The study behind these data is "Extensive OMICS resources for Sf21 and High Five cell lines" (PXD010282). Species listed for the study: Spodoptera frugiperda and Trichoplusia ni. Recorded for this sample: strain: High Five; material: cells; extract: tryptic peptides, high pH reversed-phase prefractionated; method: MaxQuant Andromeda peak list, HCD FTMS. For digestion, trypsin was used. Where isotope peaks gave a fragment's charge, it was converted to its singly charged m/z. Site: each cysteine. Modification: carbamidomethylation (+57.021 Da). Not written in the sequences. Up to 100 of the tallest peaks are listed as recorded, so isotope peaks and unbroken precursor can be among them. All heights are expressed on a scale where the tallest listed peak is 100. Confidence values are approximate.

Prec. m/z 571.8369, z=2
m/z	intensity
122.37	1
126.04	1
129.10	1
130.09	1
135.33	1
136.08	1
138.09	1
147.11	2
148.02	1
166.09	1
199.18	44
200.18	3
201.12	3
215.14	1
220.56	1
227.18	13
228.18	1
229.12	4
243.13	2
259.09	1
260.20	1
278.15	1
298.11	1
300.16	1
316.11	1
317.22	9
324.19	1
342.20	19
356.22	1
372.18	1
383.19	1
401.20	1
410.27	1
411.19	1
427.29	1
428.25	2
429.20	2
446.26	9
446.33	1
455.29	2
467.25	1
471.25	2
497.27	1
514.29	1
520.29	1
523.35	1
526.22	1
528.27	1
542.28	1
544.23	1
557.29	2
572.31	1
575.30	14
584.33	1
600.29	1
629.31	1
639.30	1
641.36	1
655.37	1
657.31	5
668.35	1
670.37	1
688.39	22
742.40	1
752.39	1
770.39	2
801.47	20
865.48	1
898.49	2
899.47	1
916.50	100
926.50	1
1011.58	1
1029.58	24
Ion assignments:
  147.11 y_1
  260.20 y_2
  317.22 y_3
  446.26 y_4
  575.30 y_5
  688.39 y_6
  801.47 y_7
  916.50 y_8
  1029.58 y_9
  227.18 b_2
  342.20 b_3
  455.29 b_4
  129.10 y_1-H2O
  130.09 y_1-NH3
  428.25 y_4-H2O
  557.29 y_5-H2O
  898.49 y_8-H2O
  899.47 y_8-NH3
  1011.58 y_9-H2O
  324.19 b_3-H2O
  865.48 b_8-H2O
  199.18 a_2
  427.29 a_4
  201.12 internal-LD-CO
  215.14 internal-LE-CO
  229.12 internal-LD
  243.13 internal-LE
  259.09 internal-EE
  298.11 internal-EEG-H2O
  300.16 internal-EGL
  316.11 internal-EEG
  356.22 internal-LLE
  372.18 internal-LEE
  429.20 internal-LEEG
  471.25 internal-DLLE
  200.18 a_2 M+1
  228.18 b_2 M+1
Leading candidate: LLDLLEEGLK - 99%
Modified residues: none; Precursor error: -0.2 ppm; Matched intensity: 94%; Backbone bonds with an ion: 9 of 9; Source protein: Probable arginine--tRNA ligase, cytoplasmic (LOC113497820, A0A7E5VYG1); Protein positions: 486-495; Protein's organism: Trichoplusia ni; Order not shown by the fragments: none